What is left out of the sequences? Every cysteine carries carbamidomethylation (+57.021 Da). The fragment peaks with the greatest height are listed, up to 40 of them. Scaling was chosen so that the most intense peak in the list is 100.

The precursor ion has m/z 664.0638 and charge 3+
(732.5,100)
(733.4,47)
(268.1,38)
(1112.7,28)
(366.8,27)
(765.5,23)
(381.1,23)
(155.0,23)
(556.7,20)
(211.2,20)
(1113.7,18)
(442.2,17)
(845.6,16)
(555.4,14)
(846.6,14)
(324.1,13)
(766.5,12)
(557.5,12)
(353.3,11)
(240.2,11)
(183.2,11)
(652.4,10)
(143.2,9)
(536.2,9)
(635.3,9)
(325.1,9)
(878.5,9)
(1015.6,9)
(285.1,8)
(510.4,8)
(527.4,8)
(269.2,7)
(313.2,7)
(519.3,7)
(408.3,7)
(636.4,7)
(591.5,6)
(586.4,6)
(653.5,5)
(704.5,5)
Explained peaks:
ion	m/z
y3	408.3
y4	536.2
y5	635.3
y6	732.5
y6^2	366.8
y7	845.6
y9	1015.6
y10	1112.7
y10^2	556.7
b2	143.2
b4	313.2
b5	442.2
b6	555.4
b7	652.4
b8	765.5
b9	878.5
y4-NH3	519.3
a6	527.4
b7 13C	653.5
y6 13C	733.4
b8 13C	766.5
y10 13C	1113.7
Candidate peptides:
- AAGIEIPIIPGILPVQNFK (prob. 0.99)
Calculated monoisotopic mass: 1989.1663 Da
Precursor mass error: +1.6 ppm
Bonds covered: 13 of 18
Source protein: Methylenetetrahydrofolate reductase (metF, A0AAX3WJC4)
Species: Methylorubrum extorquens
Measured neutral mass: 1989.170 Da

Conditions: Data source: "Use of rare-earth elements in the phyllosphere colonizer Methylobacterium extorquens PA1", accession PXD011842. Sample organism: Methylorubrum extorquens PA1. Conditions of this sample: strain: PA1; material: bacterial cells. Protein cleavage by trypsin. Run on Orbitrap Fusion, fragmented with HCD. Expect fragment mass errors of up to 0.5 m/z.